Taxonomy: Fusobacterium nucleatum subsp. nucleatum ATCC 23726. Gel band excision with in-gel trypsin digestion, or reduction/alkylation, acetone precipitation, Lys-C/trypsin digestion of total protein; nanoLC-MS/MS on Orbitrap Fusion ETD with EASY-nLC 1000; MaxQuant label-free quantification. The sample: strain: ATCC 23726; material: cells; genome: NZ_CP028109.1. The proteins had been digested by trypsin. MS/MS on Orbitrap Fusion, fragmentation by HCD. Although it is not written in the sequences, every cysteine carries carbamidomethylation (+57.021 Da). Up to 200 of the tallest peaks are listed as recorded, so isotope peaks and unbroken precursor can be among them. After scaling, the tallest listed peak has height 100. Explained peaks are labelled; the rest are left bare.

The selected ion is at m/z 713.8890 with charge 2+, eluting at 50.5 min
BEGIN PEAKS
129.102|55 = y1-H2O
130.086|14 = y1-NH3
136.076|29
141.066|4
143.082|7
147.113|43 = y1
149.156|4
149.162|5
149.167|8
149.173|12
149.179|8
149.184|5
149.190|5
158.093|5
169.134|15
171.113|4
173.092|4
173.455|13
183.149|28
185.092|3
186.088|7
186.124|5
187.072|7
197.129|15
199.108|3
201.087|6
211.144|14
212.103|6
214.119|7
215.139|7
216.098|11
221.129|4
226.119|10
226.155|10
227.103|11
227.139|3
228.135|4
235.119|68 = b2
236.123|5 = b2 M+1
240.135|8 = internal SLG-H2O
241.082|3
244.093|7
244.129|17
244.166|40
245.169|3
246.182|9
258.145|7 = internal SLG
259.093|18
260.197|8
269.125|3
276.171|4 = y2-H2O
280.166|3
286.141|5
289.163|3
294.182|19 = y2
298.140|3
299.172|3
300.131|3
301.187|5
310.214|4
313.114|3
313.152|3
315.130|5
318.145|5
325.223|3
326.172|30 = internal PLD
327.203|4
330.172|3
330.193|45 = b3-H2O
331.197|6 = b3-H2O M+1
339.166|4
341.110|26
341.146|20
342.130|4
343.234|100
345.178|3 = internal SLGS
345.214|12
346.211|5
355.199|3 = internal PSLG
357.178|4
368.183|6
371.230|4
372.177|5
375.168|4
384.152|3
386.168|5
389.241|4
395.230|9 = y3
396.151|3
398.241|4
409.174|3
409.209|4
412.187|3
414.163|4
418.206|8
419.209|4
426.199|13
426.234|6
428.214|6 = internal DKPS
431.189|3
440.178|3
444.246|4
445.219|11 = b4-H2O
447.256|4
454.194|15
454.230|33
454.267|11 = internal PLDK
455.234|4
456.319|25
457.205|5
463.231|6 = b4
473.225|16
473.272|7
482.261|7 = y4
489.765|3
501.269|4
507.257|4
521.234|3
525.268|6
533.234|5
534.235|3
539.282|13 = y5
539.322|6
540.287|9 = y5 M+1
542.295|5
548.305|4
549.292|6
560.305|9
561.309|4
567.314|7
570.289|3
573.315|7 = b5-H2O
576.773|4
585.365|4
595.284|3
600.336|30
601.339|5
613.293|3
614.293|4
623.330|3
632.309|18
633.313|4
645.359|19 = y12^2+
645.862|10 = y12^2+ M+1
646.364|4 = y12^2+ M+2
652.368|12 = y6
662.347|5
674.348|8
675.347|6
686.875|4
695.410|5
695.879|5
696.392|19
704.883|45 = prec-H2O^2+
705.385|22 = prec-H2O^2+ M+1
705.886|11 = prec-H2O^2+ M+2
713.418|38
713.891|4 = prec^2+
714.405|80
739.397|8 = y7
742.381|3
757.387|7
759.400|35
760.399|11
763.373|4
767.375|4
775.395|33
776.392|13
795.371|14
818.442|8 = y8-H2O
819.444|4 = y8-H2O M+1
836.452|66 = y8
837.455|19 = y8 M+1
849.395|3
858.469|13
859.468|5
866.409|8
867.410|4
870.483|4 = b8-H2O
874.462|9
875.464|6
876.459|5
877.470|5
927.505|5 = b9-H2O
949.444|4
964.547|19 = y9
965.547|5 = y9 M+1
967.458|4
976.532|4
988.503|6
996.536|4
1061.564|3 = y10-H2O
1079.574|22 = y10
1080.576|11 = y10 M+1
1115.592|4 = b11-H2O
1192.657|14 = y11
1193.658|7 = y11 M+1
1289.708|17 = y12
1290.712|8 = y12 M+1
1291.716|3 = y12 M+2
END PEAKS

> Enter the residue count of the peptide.
13 residues long.

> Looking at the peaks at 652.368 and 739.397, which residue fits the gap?
The step is 87.029; serine (S) has residue mass 87.032 and matches it.

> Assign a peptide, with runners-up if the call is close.
HPLDKPSLGSTFK
Probability: 0.99

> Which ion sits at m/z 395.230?
Ion: y3. m/z: 395.230. Corresponds to the last 3 residues (TFK), charge 1+.

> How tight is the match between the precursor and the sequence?
m/z (calc) = 713.8881; error = +1.3 ppm.

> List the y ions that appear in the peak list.
y1, y2, y3, y4, y5, y6, y7, y8, y9, y10, y11 and y12.

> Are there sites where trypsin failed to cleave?
Count: 0.